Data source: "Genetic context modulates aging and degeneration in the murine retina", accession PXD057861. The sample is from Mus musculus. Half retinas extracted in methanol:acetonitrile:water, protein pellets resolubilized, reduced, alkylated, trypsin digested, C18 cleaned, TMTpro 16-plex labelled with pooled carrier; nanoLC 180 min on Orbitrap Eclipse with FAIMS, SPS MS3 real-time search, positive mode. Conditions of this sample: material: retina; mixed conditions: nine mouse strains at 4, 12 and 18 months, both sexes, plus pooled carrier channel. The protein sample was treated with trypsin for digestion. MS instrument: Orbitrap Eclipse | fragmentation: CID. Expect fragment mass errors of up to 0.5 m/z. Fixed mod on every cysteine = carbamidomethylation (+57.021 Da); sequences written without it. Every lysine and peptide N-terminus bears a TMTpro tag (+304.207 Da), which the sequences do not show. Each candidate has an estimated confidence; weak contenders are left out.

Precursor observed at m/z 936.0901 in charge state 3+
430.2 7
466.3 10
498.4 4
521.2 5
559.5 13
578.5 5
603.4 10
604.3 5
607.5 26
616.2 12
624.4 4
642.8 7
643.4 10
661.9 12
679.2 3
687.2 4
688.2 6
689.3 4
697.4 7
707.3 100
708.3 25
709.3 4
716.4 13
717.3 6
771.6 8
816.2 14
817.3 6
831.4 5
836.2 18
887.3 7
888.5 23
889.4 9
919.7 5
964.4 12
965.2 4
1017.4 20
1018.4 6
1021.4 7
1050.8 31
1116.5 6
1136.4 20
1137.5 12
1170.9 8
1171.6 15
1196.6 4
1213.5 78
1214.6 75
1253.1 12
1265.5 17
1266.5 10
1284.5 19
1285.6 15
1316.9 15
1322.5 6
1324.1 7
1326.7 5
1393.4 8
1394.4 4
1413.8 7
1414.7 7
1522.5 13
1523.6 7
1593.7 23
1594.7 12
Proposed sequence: SEGEPCGDEGAEAPVEGDIHYQR [confident, 99%]
Theoretical neutral mass: 2805.2473 Da
Bond coverage: 18 of 22
Source protein: Vesicular inhibitory amino acid transporter (Slc32a1, O35633)
Organism: Mus musculus
Residues the ladder does not order: S1-E2, G3-E4, P5-C6, Y21-Q22
What each peak is: 466.3: y_3, 603.4: y_4, 716.4: y_5, 831.4: y_6, 888.5: y_7, 1017.4: y_8, 1116.5: y_9, 1213.5: y_10, 607.5: y_10++, 1284.5: y_11, 642.8: y_11++, 771.6: y_14++, 836.2: y_15++, 1050.8: y_19++, 521.2: b_2, 964.4: b_6, 1021.4: b_7, 1136.4: b_8, 1265.5: b_9, 1322.5: b_10, 661.9: b_10++, 1393.4: b_11, 697.4: b_11++, 1522.5: b_12, 1593.7: b_13, 1170.9: b_20++, 1316.9: b_22++, 1196.6: y_10-NH3, 688.2: b_11-H2O++, 707.3: b_4 or y_12++, 604.3: y_4 isotope, 717.3: y_5 isotope, 889.4: y_7 isotope, 1018.4: y_8 isotope, 1137.5: b_8 isotope, 1266.5: b_9 isotope, 1285.6: y_11 isotope, 1394.4: b_11 isotope, 1523.6: b_12 isotope, 1594.7: b_13 isotope